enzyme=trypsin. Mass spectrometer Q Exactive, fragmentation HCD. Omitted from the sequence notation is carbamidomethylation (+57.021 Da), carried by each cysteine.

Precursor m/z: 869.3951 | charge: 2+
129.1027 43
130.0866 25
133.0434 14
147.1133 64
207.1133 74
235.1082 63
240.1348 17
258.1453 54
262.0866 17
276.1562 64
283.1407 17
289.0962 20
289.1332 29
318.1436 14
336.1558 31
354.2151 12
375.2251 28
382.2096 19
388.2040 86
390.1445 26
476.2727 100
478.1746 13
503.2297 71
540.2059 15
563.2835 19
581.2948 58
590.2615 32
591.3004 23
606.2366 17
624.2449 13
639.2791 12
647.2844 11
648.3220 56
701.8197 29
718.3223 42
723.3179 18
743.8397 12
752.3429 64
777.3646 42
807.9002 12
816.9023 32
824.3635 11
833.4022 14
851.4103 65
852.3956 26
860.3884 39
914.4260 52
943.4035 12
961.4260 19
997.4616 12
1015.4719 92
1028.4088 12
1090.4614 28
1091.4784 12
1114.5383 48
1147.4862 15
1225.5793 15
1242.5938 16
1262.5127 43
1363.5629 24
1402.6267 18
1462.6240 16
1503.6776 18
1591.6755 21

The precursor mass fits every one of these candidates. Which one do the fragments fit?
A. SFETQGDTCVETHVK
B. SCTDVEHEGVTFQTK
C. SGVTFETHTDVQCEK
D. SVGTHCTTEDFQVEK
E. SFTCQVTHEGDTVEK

SFTCQVTHEGDTVEK, option E. The b and y ion matches total 5 for A, 2 for B, 4 for C, 6 for D and 27 for E.

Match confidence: almost certain
Marked peaks: 129.1027: y1-H2O, 130.0866: y1-NH3, 133.0434: immonium C(cam), 147.1133: y1, 207.1133: a2, 235.1082: b2, 258.1453: y2-H2O, 262.0866: int TC, 276.1562: y2, 289.0962: int CQ, 318.1436: b3-H2O, 336.1558: b3, 375.2251: y3, 390.1445: int TCQ, 476.2727: y4, 478.1746: b4-H2O, 591.3004: y5, 606.2366: b5-H2O, 624.2449: b5, 648.3220: y6, 701.8197: y12 2+, 723.3179: b6, 752.3429: y13 2+, 777.3646: y7, 824.3635: b7, 860.3884: precursor-H2O 2+, 914.4260: y8, 943.4035: b8-H2O, 961.4260: b8, 997.4616: y9-H2O, 1015.4719: y9, 1090.4614: b9, 1114.5383: y10, 1147.4862: b10, 1225.5793: y11-NH3, 1242.5938: y11, 1262.5127: b11, 1363.5629: b12, 1402.6267: y12, 1462.6240: b13, 1503.6776: y13, 1591.6755: b14